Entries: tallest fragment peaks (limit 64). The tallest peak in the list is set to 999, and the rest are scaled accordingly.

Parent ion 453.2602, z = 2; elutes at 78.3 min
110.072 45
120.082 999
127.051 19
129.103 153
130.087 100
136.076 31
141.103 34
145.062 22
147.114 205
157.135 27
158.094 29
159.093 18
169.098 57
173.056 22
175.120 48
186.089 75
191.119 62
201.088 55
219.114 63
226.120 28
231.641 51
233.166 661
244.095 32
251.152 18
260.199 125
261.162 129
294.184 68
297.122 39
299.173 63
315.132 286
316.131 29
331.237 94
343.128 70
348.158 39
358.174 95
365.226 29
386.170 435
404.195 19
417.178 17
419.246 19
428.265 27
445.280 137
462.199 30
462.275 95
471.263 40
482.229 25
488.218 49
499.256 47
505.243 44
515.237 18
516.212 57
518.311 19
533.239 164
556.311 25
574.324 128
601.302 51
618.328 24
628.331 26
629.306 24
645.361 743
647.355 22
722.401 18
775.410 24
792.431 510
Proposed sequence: IFAENAIK [0.99]
Modifications: none
Error: +4.4 ppm
Backbone bonds with an ion: 7 of 7
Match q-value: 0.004
Residues whose order the peaks leave open: none
Peak identities: 120.08 imm(F); 129.10 y1-H2O; 130.09 y1-NH3; 147.11 y1; 158.09 int NA-CO; 186.09 int NA; 191.12 int FA-CO; 201.09 int AE; 219.11 int FA; 233.17 a2; 244.10 int EN; 260.20 y2; 261.16 b2; 297.12 int AEN-H2O; 299.17 int NAI; 315.13 int AEN; 331.24 y3; 348.16 int FAE; 386.17 int AENA; 445.28 y4; 462.20 int FAEN; 556.31 y5-H2O; 574.32 y5; 628.33 y6-NH3; 645.36 y6; 775.41 y7-NH3; 792.43 y7

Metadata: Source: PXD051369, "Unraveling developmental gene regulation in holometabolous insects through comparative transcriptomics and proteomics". Sample from Bombyx mori. Conditions of this sample: material: whole animal; time: egg, freshly laid (white); stage: egg. The proteins had been digested by trypsin. Run on Orbitrap Exploris 480, fragmented with HCD.